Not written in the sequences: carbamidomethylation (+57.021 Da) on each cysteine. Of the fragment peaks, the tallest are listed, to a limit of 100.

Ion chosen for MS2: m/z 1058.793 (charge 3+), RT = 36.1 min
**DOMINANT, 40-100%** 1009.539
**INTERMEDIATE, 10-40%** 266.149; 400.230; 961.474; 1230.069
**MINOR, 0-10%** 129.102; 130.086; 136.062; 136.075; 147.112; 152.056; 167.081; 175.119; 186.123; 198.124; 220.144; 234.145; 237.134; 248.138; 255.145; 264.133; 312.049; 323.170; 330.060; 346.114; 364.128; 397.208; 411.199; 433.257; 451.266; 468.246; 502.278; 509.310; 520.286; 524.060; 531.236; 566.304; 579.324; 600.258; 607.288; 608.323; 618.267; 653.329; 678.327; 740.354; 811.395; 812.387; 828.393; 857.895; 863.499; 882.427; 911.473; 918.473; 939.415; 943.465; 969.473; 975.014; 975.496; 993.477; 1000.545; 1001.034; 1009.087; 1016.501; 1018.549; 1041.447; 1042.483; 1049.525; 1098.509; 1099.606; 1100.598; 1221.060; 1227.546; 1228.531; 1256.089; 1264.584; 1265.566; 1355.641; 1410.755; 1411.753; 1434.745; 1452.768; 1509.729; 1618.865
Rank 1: S(ph)PVGKS(ph)PPATGSAYGSSQKEESAASGGAAYSK
Match confidence: 0.90
Close rivals: none close
Modified residues: phosphorylation on S1 and phosphorylation on S6 | Matched intensity: 29% | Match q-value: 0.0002 | Protein match: Thyroid hormone receptor-associated protein 3 (Thrap3, Q569Z6) | Protein's organism: Mus musculus | Order not shown by the fragments: S1-V3, G4-S6, P7-A13, G15-Q18, G26-A28
Peak identities:
y1-H2O	129.102
y1-NH3	130.086
immonium Y	136.075
y1	147.112
b2-H3PO4	167.081
y2	234.145
b3-H3PO4	266.149
b4-H3PO4	323.170
b3-H2O	346.114
b3	364.128
y3	397.208
b5-H3PO4	451.266
y4	468.246
b5-H2O	531.236
b6-H3PO4	618.267
y7	653.329
y14++	678.327
y8	740.354
y9	811.395
y18++	857.895
y10	882.427
y19++	939.415
y11	969.473
y12	1098.509
y26-H2O++	1221.060
y13	1227.546
y26++	1230.069
y27-H3PO4++	1264.584
y14	1355.641

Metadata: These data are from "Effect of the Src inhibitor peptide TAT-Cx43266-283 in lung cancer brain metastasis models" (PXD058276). The biological material was derived from Mus musculus. Conditions of this sample: extract: phosphopeptides (titanium dioxide enrichment). Protein digestion was performed with trypsin. Acquired on Q Exactive.